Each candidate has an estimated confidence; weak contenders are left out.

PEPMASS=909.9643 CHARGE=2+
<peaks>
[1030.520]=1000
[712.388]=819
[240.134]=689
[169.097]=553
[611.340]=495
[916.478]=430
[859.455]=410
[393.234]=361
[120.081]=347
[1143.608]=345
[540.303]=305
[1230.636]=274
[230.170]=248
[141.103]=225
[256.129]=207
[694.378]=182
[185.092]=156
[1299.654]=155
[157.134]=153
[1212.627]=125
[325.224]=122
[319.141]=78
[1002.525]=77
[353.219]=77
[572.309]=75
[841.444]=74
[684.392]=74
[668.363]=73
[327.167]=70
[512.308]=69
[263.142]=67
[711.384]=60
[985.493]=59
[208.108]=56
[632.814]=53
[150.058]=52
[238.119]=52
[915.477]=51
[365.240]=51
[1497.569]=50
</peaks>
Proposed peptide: [TMT6plex]-YFATFGNLSSPAAIM
Est. probability: 99%
PTMs: a TMT 6/10/11-plex tag on the N-terminus
Elemental formula: C82[13C]4H128N17[15N]O23S
Theoretical neutral mass: 1817.9225 Da
Share of listed intensity explained: 91%
Cleavages seen: 11 of 14
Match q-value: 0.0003
Matched peaks: 1030.520 b7, 712.388 b4, 240.134 int. PAA, 169.097 int. PA, 611.340 b3, 916.478 b6, 859.455 b5, 393.234 b1, 120.081 immonium F, 1143.608 b8, 540.303 b2, 1230.636 b9, 230.170 whole tag, 141.103 int. PA-CO, 256.129 int. SPA, 694.378 b4-H2O, 185.092 int. SP, 1299.654 b10-H2O, 1212.627 b9-H2O, 319.141 int. FGN, 1002.525 a7, 353.219 int. PAAI, 841.444 b5-H2O, 684.392 a4, 327.167 int. SPAA, 512.308 a2, 263.142 y2, 150.058 y1, 238.119 int. SPA-H2O, 365.240 a1

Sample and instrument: Sample source (organism): Danio rerio. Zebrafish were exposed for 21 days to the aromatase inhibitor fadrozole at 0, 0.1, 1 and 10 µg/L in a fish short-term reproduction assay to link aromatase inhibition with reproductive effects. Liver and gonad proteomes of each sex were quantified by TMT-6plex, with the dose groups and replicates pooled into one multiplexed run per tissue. Sample conditions: material: liver; time: 21 days exposure. The digest was prepared with trypsin. Instrument for these spectra: Q Exactive.